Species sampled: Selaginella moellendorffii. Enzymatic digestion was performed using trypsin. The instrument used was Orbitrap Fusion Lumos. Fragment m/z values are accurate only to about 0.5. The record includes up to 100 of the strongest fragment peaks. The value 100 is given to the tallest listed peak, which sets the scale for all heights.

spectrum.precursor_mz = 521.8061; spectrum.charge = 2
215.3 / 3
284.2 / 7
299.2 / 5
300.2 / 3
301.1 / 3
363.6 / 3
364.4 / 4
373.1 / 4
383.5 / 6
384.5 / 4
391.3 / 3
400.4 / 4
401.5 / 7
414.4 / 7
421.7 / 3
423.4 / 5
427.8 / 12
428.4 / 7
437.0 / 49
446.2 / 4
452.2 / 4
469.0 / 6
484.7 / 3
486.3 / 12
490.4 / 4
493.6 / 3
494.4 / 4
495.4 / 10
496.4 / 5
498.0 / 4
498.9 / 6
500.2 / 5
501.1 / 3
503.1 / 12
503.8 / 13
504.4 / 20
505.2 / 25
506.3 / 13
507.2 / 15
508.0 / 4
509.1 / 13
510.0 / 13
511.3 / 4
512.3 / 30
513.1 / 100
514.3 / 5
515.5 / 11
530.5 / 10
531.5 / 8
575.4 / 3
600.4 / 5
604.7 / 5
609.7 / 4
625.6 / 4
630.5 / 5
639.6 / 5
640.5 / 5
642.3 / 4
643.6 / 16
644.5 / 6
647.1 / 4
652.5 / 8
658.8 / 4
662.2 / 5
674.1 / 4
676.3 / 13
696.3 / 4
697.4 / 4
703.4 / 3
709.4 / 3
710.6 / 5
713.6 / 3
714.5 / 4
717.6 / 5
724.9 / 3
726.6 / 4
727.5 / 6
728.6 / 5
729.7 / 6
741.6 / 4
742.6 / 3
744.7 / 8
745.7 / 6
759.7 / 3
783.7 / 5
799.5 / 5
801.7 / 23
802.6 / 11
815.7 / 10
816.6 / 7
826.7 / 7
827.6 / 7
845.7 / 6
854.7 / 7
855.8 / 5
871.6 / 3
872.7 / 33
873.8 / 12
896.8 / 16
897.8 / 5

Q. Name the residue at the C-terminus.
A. K = lysine.

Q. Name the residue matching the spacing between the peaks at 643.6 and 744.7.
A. Taking the difference yields 101.1, in agreement with threonine (T), residue mass 101.0.

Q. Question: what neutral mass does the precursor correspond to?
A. First m/z − 1.00728, then × 2: 1041.598 Da.

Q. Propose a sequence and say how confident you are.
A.
1. GLAGTIFVHK	99%

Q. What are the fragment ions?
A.
383.5  y3
530.5  y4
643.6  y5
744.7  y6
801.7  y7
872.7  y8
437.0  y8++
400.4  b5
759.7  b8
896.8  b9
726.6  y6-H2O
783.7  y7-H2O
854.7  y8-H2O
495.4  b6-H2O
741.6  b8-H2O
513.1  parent-H2O++
496.4  b6-H2O isotope
644.5  y5 isotope
802.6  y7 isotope
873.8  y8 isotope
897.8  b9 isotope

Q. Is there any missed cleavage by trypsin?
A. None.

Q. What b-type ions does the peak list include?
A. b5, b8 and b9.

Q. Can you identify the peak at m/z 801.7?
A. Ion: y7. m/z: 801.7. Corresponds to the last 7 residues (GTIFVHK), charge 1+.

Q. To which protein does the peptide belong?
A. 3,4-dihydroxy-2-butanone kinase (SELMODRAFT_158935, D8SWF9), residues 157 to 166 (not unique: other genes encoding it, 1).